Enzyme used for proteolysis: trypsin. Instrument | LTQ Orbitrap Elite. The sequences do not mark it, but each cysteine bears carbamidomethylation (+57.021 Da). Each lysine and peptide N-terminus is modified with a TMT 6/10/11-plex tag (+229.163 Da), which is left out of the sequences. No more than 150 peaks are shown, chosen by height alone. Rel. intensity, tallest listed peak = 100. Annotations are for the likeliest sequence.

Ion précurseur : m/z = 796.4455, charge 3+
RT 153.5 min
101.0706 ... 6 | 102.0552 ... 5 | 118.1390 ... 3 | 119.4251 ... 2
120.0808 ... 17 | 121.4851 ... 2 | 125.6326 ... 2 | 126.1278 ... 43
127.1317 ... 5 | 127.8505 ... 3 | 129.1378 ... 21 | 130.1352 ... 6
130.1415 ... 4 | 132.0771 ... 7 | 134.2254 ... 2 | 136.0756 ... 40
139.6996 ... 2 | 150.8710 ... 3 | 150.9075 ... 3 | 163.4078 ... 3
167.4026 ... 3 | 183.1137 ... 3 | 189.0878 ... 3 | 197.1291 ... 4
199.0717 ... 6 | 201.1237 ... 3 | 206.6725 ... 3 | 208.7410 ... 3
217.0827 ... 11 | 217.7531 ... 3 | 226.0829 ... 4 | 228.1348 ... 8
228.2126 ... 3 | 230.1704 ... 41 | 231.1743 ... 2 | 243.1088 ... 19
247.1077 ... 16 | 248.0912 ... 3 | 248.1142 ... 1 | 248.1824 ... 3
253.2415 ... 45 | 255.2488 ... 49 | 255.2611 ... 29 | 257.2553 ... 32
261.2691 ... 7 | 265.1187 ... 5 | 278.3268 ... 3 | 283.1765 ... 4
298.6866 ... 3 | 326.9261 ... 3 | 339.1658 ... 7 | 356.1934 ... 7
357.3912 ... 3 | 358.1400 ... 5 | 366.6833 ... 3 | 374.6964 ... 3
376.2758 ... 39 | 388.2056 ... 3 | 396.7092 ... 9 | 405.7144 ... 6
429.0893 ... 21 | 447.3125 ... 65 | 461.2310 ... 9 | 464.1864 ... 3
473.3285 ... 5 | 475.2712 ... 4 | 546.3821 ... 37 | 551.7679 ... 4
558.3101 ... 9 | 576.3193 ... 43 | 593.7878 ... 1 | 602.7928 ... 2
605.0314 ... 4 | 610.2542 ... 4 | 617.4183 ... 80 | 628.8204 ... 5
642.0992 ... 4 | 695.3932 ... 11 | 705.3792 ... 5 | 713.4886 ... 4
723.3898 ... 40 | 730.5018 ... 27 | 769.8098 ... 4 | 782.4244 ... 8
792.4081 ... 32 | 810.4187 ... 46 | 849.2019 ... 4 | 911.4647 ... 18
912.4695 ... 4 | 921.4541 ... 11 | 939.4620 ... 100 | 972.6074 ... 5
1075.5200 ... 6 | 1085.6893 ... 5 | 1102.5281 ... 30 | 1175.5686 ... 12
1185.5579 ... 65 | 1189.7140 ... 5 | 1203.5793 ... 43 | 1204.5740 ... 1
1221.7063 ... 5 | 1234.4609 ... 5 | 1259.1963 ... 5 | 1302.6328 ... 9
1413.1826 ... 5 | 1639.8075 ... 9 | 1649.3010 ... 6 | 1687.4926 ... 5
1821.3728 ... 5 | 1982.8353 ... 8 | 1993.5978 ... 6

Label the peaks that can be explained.
376.2758 y(1)
447.3125 y(2)
546.3821 y(3)
617.4183 y(4)
730.5018 y(5)
972.6074 y(7)
1085.6893 y(8)
475.2712 b(3)
576.3193 b(4)
723.3898 b(5)
810.4187 b(6)
939.4620 b(7)
1102.5281 b(8)
1203.5793 b(9)
1302.6328 b(10)
558.3101 b(4)-H2O
705.3792 b(5)-H2O
792.4081 b(6)-H2O
921.4541 b(7)-H2O
1185.5579 b(9)-H2O
1639.8075 b(13)-H2O
695.3932 a(5)
782.4244 a(6)
911.4647 a(7)
183.1137 int(TV-H2O)
189.0878 int(TS)
199.0717 int(SE-H2O)
201.1237 int(TV)
217.0827 int(SE)
228.1348 int(LN)
243.1088 int(NQ)
247.1077 int(YT-H2O)
265.1187 int(YT)
356.1934 int(LNQ)
101.0706 imm Q
102.0552 imm E
120.0808 imm F
136.0756 imm Y
230.1704 tag ion
126.1278 tag reporter
127.1317 tag reporter
129.1378 tag reporter
130.1352 tag reporter
130.1415 tag reporter
231.1743 tag ion iso1
912.4695 a(7) iso1
1204.5740 b(9) iso1

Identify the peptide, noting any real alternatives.
- GTSTFSEYTVLNQIAVAK (prob. 0.99)

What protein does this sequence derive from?
Alcohol dehydrogenase 1 (A0A3Q2D7Y6), residues 144 to 161 (shared; other genes: 1).